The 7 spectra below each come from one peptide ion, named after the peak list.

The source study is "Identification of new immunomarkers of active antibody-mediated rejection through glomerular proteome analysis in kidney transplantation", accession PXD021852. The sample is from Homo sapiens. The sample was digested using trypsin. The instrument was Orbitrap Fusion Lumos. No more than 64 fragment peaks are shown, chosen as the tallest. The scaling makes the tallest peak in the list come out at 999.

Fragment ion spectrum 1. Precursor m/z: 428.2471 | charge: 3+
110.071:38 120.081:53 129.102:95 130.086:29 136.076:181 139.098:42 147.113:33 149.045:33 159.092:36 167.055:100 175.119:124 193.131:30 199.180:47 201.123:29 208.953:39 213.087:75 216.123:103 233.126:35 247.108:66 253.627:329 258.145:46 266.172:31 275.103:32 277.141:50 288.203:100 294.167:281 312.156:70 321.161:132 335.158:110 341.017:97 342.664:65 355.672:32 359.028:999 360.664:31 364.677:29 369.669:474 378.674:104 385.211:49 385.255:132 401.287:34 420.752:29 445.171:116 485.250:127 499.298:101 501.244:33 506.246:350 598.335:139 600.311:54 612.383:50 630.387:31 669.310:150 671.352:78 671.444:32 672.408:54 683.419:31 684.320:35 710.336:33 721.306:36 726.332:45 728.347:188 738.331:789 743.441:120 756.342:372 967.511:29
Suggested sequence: KGEWVALNPLR
Conf.: high, 90%
Fragment annotation: 159.092 [imm(W)], 175.119 [y1], 193.131 [y3++], 288.203 [y2], 385.255 [y3], 499.298 [y4], 501.244 [b4], 600.311 [b5], 612.383 [y5], 671.352 [b6], 683.419 [y6]

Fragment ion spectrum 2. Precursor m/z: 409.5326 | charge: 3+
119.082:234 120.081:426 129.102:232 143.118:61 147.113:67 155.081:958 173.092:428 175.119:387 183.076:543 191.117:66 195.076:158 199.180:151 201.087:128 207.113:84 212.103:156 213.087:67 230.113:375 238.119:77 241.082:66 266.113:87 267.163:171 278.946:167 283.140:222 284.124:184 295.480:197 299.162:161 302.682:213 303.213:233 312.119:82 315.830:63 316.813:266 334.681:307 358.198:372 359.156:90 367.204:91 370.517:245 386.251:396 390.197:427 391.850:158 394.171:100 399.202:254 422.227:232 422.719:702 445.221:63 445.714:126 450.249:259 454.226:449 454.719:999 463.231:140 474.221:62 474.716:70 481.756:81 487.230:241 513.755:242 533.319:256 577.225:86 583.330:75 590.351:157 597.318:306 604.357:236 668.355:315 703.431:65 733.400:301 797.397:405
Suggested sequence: EATQEAFM[Oxidation]KR
Conf.: very high, 99%
Fragment annotation: 120.081 [imm(F)], 173.092 [a2], 175.119 [y1], 183.076 [b2-H2O], 201.087 [b2], 212.103 [int(TQ-H2O)], 230.113 [int(TQ)], 267.163 [y4-CH4SO++], 284.124 [b3-H2O], 299.162 [y4++], 302.682 [y5-CH4SO++], 303.213 [y2], 334.681 [y5++], 359.156 [int(TQE)], 367.204 [y6-CH4SO++], 386.251 [y3-CH4SO], 390.197 [y6-H2O++], 399.202 [y6++], 450.249 [y3], 454.226 [y7-H2O++], 454.719 [y7-NH3++], 463.231 [y7++], 481.756 [y8-CH4SO++], 513.755 [y8++], 533.319 [y4-CH4SO], 597.318 [y4], 604.357 [y5-CH4SO], 668.355 [y5], 733.400 [y6-CH4SO], 797.397 [y6]

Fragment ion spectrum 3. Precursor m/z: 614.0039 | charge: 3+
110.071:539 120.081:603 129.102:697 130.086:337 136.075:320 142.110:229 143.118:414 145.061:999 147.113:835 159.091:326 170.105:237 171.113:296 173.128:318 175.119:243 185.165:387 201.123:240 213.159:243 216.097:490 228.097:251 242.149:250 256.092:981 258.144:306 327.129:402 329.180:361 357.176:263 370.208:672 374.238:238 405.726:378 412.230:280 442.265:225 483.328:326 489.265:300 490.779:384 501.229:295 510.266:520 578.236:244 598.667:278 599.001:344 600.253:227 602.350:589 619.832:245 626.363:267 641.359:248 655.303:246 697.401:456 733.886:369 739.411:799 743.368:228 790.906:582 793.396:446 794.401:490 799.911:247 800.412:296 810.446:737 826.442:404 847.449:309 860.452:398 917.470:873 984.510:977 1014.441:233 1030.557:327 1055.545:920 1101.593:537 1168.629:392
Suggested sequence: VSKAVEVM[Oxidation]IQHVENLK
Conf.: high, 90%
Fragment annotation: 110.071 [imm(H)], 129.102 [y1-H2O], 130.086 [y1-NH3], 147.113 [y1], 357.176 [int(ENL)], 370.208 [y6++], 374.238 [y3], 490.779 [y8++], 602.350 [y5], 619.832 [b11++], 733.886 [b13++], 739.411 [y6], 790.906 [b14++], 847.449 [b15++], 860.452 [b8], 1101.593 [b10]

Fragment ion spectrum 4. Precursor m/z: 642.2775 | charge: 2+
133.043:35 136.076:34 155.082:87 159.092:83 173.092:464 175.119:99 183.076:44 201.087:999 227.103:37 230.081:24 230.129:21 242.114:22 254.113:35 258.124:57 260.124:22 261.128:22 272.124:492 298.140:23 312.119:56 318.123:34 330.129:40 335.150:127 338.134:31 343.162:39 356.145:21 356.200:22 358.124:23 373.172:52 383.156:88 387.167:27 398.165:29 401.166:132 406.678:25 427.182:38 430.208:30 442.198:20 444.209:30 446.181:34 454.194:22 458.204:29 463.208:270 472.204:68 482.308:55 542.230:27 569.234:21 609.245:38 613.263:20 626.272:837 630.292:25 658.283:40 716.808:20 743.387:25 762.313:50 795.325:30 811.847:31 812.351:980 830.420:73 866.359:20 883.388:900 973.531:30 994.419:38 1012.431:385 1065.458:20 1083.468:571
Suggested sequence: AEAEAWYQC[Carbamidomethyl]R
Conf.: very high, 99%
Fragment annotation: 133.043 [imm(C(cam))], 136.076 [imm(Y)], 159.092 [imm(W)], 173.092 [a2], 175.119 [y1], 183.076 [b2-H2O], 201.087 [b2], 230.129 [int(AW-CO)], 254.113 [b3-H2O], 258.124 [int(AW)], 272.124 [b3], 312.119 [int(EAE-H2O)], 318.123 [y2-NH3], 330.129 [int(EAE)], 335.150 [y2], 373.172 [a4], 383.156 [b4-H2O], 387.167 [int(EAW)], 398.165 [y5-NH3++], 401.166 [b4], 406.678 [y5++], 442.198 [y6++], 444.209 [a5], 446.181 [y3-NH3], 454.194 [b5-H2O], 458.204 [int(AEAW)], 463.208 [y3], 472.204 [b5], 609.245 [y4-NH3], 626.272 [y4], 630.292 [a6], 658.283 [b6], 795.325 [y5-NH3], 812.351 [y5], 866.359 [y6-NH3], 883.388 [y6], 994.419 [y7-H2O], 1012.431 [y7], 1065.458 [y8-H2O], 1083.468 [y8]

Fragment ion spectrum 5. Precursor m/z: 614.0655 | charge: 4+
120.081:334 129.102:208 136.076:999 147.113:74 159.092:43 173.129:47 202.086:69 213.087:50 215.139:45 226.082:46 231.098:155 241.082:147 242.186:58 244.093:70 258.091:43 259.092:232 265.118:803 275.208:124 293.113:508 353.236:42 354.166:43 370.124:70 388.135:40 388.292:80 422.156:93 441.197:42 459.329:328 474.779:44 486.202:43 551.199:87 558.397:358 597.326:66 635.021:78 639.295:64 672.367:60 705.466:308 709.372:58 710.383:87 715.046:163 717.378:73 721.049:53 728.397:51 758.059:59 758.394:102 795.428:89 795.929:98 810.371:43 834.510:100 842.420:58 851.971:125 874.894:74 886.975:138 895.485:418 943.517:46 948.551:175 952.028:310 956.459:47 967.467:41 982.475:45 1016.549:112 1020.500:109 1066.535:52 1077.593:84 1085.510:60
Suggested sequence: YEEELSLRPC[Carbamidomethyl]VENEFVALKK
Conf.: very high, 99%
Fragment annotation: 120.081 [imm(F)], 129.102 [y1-H2O], 136.076 [imm(Y)], 147.113 [y1], 226.082 [int(EN-H2O)], 231.098 [int(EE-CO)], 241.082 [int(EE-H2O)], 242.186 [int(LK)], 244.093 [int(EN)], 258.091 [int(PC[Carbamidomethyl])], 259.092 [int(EE)], 265.118 [a2], 275.208 [y2], 293.113 [b2], 353.236 [y6++], 370.124 [int(EEE-H2O)], 388.135 [int(EEE)], 388.292 [y3], 422.156 [b3], 459.329 [y4], 474.779 [y8++], 486.202 [int(PC[Carbamidomethyl]VE)], 551.199 [b4], 558.397 [y5], 597.326 [y15+++], 635.021 [y16+++], 639.295 [b10++], 705.466 [y6], 717.378 [y12++], 721.049 [y18+++], 795.428 [y13++], 795.929 [y13++ isotope], 810.371 [b13++], 834.510 [y7], 851.971 [y14++], 874.894 [b14++], 886.975 [y15-NH3++], 895.485 [y15++], 943.517 [y16-NH3++], 948.551 [y8], 952.028 [y16++], 1016.549 [y17++], 1020.500 [b8], 1077.593 [y9]

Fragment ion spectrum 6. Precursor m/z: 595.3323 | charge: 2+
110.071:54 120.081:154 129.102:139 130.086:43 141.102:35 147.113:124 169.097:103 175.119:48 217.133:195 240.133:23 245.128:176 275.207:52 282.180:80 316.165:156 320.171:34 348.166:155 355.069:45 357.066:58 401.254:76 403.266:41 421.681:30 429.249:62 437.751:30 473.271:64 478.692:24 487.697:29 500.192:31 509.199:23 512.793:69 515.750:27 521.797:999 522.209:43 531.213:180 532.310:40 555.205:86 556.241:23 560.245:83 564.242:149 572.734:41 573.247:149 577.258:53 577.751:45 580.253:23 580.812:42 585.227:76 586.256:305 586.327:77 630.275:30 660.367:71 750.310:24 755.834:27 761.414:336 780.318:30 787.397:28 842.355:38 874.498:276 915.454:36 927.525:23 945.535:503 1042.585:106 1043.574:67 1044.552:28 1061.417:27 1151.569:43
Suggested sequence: FPALTQEQKK
Conf.: very high, 99%
Fragment annotation: 120.081 [imm(F)], 129.102 [y1-H2O], 130.086 [y1-NH3], 141.102 [int(PA-CO)], 147.113 [y1], 169.097 [int(PA)], 217.133 [a2], 245.128 [b2], 275.207 [y2], 282.180 [int(PAL)], 316.165 [b3], 401.254 [a4], 403.266 [y3], 429.249 [b4], 437.751 [y7++], 473.271 [y8++], 512.793 [y9-H2O++], 521.797 [y9++], 532.310 [y4], 586.327 [p-H2O++], 660.367 [y5], 761.414 [y6], 787.397 [b7], 874.498 [y7], 915.454 [b8], 927.525 [y8-H2O], 945.535 [y8], 1042.585 [y9]

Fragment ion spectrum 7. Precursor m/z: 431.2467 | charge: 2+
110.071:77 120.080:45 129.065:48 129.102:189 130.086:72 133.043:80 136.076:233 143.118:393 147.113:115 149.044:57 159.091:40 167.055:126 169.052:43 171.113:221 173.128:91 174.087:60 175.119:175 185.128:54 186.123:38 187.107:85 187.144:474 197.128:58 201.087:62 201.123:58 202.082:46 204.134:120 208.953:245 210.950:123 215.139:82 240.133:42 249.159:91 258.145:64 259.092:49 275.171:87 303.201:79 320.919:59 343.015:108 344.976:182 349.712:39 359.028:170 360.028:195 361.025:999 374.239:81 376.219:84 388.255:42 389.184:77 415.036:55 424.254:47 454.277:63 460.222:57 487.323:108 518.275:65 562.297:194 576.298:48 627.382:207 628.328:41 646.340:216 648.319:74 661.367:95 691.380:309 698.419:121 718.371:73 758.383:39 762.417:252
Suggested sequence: VAGM[Oxidation]LAVGK
Conf.: very high, 99%
Fragment annotation: 129.102 [y1-H2O], 130.086 [y1-NH3], 143.118 [a2], 147.113 [y1], 171.113 [b2], 186.123 [y2-H2O], 187.107 [y2-NH3], 204.134 [y2], 303.201 [y3], 374.239 [y4], 389.184 [int(AGM[Oxidation]L)], 424.254 [b5-CH4SO], 487.323 [y5], 627.382 [y7-CH4SO], 691.380 [y7], 698.419 [y8-CH4SO], 762.417 [y8]